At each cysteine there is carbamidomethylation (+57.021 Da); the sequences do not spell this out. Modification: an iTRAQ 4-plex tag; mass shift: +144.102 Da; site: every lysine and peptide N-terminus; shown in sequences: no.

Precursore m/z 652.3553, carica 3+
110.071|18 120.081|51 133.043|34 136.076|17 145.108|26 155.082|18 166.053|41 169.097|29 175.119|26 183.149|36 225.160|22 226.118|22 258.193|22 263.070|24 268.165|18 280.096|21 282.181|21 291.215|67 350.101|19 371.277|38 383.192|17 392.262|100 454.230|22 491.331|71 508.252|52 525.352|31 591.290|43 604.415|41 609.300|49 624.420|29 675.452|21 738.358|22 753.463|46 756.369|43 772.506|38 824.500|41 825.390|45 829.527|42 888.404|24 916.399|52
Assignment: TFDTFCPLGPALVTK (confident, 99%)
Modifications: only the fixed ones | Explained intensity: 63% | From protein: Oxaloacetate tautomerase Fahd2a, mitochondrial (Fahd2a, Q3TC72) | Taxon: Mus musculus | Precursor neutral mass: 1954.044 Da
Annotated peaks:
110.071|18 [none] 120.081|51 [imm. F] 133.043|34 [imm. C(cam)] 136.076|17 [none] 145.108|26 [whole tag] 155.082|18 [int(GP)] 166.053|41 [none] 169.097|29 [int(PA)] 175.119|26 [none] 183.149|36 [none] 225.160|22 [none] 226.118|22 [int(GPA)] 258.193|22 [none] 263.070|24 [none] 268.165|18 [int(PLG)] 280.096|21 [none] 282.181|21 [int(PAL)] 291.215|67 [y1] 350.101|19 [none] 371.277|38 [none] 383.192|17 [none] 392.262|100 [y2] 454.230|22 [none] 491.331|71 [y3] 508.252|52 [b3] 525.352|31 [none] 591.290|43 [b4-H2O] 604.415|41 [y4] 609.300|49 [b4] 624.420|29 [none] 675.452|21 [y5] 738.358|22 [b5-H2O] 753.463|46 [none] 756.369|43 [b5] 772.506|38 [y6] 824.500|41 [none] 825.390|45 [none] 829.527|42 [y7] 888.404|24 [a6] 916.399|52 [b6]

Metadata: The sample was obtained from Mus musculus. Conditions of this sample: material: sperm; itraq mix: Cmtm4 knockout and wild type. The protein sample was treated with trypsin for digestion. The mass spectrometer was Q Exactive.